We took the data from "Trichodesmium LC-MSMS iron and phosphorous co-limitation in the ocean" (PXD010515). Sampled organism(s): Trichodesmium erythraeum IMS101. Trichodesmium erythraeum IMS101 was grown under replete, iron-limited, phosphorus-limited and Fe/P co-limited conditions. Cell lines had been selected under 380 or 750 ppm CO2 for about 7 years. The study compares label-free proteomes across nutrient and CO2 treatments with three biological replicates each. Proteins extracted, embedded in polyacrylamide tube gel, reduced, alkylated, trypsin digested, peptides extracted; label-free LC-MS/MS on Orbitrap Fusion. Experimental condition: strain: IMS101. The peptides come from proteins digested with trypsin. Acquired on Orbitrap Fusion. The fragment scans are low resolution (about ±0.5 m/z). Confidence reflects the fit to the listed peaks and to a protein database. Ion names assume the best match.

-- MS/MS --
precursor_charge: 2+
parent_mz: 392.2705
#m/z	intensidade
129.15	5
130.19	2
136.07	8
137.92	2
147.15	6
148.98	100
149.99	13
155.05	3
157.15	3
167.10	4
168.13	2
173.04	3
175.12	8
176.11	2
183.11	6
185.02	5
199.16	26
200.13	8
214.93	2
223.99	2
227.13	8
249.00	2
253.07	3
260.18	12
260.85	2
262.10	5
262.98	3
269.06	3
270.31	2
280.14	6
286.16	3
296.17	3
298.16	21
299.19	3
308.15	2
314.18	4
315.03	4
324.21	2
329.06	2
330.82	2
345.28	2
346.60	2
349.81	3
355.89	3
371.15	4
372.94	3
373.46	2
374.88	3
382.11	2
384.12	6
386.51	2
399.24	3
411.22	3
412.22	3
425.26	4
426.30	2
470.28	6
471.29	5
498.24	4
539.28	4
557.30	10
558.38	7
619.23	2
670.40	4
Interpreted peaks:
y1: 147.15
y2: 260.18
y4: 470.28
y5: 557.30
y6: 670.40
b2: 227.13
b3: 314.18
b4: 411.22
y5-H2O: 539.28
b3-H2O: 296.17
a2: 199.16
a3: 286.16
Candidates:
1. LISPILK, probability 0.99
Modified residues: none
Share of listed intensity explained: 23%
Bonds covered: 6 of 6
Protein match: Glyoxalase-like domain-containing protein (Tery_3671, Q10YE2)
Precursor neutral mass: 782.526 Da
Order not fixed by the main ion series: none